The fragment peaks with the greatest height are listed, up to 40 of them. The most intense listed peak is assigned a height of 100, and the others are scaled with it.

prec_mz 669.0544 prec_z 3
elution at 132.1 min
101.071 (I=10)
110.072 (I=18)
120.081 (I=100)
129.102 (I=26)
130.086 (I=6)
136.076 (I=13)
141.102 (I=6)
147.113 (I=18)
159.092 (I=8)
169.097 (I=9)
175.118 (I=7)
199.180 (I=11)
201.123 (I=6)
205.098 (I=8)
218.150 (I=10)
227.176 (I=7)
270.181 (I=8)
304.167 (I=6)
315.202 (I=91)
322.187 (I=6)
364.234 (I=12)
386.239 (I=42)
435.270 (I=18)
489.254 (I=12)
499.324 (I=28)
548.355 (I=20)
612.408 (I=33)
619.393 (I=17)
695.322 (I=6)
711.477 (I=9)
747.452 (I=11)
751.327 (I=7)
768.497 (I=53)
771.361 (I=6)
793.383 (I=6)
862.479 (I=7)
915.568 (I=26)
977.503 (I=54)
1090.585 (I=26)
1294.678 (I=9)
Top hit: ILHALAQDDLFGVILAPAK, 99%
Formula: C94H153N23O25 | Calculated monoisotopic mass: 2004.1408 Da | Error: +0.3 ppm | Intensity explained: 93% | Organism: Mus musculus | Order taken from the database: none
Explained peaks: {"immonium Q": 101.071, "immonium H": 110.072, "immonium F": 120.081, "y1-H2O": 129.102, "y1-NH3": 130.086, "internal AP-CO": 141.102, "y1": 147.113, "internal AP": 169.097, "a2": 199.180, "y2-NH3": 201.123, "internal FG": 205.098, "y2": 218.150, "b2": 227.176, "internal GVI": 270.181, "internal FGV": 304.167, "y3": 315.202, "internal LHA": 322.187, "b3": 364.234, "y4": 386.239, "b4": 435.270, "b9++": 489.254, "y5": 499.324, "b5": 548.355, "y6": 612.408, "b6": 619.393, "y7": 711.477, "b7": 747.452, "y8": 768.497, "b8": 862.479, "y9": 915.568, "b9": 977.503, "b10": 1090.585, "b12": 1294.678}

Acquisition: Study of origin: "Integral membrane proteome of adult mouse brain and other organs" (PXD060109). The analysed material came from Mus musculus. Experimental condition: genotype: wild type; material: lung; extract: integral membrane fraction (carbonate-extracted); time: adult. Enzymatic digestion was performed using trypsin.